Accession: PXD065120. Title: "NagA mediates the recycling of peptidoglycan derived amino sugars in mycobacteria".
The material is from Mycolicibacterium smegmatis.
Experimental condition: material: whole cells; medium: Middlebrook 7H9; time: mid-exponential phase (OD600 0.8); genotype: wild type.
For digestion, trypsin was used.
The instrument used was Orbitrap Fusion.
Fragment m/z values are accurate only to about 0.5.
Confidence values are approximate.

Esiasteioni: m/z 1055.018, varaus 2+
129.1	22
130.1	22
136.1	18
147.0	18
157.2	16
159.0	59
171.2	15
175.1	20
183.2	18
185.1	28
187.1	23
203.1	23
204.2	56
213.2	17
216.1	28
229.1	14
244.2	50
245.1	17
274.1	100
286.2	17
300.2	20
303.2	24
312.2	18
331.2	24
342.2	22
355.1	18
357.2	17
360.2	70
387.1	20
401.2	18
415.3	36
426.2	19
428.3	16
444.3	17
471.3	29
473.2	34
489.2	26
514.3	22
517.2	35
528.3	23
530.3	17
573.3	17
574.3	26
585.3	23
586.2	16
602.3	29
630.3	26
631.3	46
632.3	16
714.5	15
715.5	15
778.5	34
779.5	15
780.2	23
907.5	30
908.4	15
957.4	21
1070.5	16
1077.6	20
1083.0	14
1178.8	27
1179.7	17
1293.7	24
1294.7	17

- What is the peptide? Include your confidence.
  * GWSDALWDTGIEFGTIGVGK	confident, 99%

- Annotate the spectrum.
  147.0 → y1+
204.2 → y2+
360.2 → y4+
473.2 → y5+
574.3 → y6+
631.3 → y7+
778.5 → y8+
907.5 → y9+
1077.6 → y11+
1178.8 → y12+
1293.7 → y13+
244.2 → b2+
331.2 → b3+
517.2 → b5+
630.3 → b6+
129.1 → y1-H2O+
130.1 → y1-NH3+
187.1 → y2-NH3+
286.2 → y3-NH3+
342.2 → y4-H2O+
428.3 → b4-H2O+
216.1 → a2+
489.2 → a5+
602.3 → a6+
303.2 → y3+ or a3+
159.0 → Imm-W
632.3 → y7+ isotope
779.5 → y8+ isotope
908.4 → y9+ isotope
1179.7 → y12+ isotope
1294.7 → y13+ isotope

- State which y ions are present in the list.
  y1, y2, y4, y5, y6, y7, y8, y9, y11, y12 and y13.